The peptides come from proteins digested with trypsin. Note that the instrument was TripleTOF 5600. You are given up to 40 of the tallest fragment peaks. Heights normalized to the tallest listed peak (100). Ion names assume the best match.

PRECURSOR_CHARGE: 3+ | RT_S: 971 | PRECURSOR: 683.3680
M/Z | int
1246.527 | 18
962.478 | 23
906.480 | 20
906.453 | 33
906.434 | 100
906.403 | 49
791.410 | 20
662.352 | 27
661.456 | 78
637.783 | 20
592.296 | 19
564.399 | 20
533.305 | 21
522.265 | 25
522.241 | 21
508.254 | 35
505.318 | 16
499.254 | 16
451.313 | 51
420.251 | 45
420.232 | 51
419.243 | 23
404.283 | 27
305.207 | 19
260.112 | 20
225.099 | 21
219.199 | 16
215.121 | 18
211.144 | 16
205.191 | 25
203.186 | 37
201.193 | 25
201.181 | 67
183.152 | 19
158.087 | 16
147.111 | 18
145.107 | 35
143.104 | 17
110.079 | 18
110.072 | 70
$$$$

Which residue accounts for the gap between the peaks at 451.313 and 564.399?
Delta = 113.086; match: leucine or isoleucine (L/I) (residue mass 113.084).

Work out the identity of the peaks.
y1	451.313
y2	564.399
y3	661.456
b1	420.232
b4	791.410
b5	906.434
b6++	522.241
b8++	637.783
imm H	110.072

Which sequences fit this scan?
(itraq8)-DLEEDHAC(cam)IPIK(itraq8)
Conf.: confident

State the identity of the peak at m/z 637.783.
m/z 637.783 is assigned as b8++, that is, the first 8 residues (DLEEDHAC), charge 2+.

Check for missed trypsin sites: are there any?
Count: 0.